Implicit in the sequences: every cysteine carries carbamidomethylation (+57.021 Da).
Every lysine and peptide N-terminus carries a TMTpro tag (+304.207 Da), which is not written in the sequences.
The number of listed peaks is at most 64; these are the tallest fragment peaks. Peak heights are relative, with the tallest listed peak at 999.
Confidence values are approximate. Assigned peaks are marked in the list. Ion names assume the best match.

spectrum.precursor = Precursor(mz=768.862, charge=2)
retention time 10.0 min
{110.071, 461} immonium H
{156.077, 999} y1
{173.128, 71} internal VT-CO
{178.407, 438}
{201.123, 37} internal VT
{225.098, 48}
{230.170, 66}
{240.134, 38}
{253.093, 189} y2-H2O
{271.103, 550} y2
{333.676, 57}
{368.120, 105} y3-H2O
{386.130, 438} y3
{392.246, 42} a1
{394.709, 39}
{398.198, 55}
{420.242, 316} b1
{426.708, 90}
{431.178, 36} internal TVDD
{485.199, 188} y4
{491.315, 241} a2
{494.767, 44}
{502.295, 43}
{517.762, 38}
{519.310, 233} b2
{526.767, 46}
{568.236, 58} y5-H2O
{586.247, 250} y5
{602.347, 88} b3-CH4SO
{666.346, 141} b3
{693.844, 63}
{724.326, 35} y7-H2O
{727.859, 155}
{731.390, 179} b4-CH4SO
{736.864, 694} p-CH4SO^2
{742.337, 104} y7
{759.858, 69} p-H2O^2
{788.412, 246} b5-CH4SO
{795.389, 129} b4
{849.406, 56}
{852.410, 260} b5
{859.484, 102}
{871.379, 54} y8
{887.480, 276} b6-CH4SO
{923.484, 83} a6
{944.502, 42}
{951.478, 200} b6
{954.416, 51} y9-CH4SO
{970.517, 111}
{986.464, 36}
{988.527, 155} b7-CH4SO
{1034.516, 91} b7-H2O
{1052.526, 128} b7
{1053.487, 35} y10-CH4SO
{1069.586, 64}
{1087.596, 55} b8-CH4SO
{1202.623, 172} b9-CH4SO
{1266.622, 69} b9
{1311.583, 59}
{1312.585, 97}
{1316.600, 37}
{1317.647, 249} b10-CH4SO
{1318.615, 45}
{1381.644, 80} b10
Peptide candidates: {"DVM(ox)EGVTVDDH": "99%"}
Formula: C57[13C]7H102N14[15N]2O25S; Calculated monoisotopic mass: 1535.7098 Da; Intensity explained: 81%; Source protein: DBIRD complex subunit ZNF326 (ZNF326, Q5BKZ1); Precursor neutral mass: 1535.709 Da; Peptide ends: one end was not made by the enzyme

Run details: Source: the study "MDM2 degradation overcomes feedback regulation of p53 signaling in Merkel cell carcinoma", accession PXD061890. organism=Homo sapiens. The digest was prepared with trypsin. The instrument was Orbitrap Fusion Lumos, and the fragmentation method was HCD.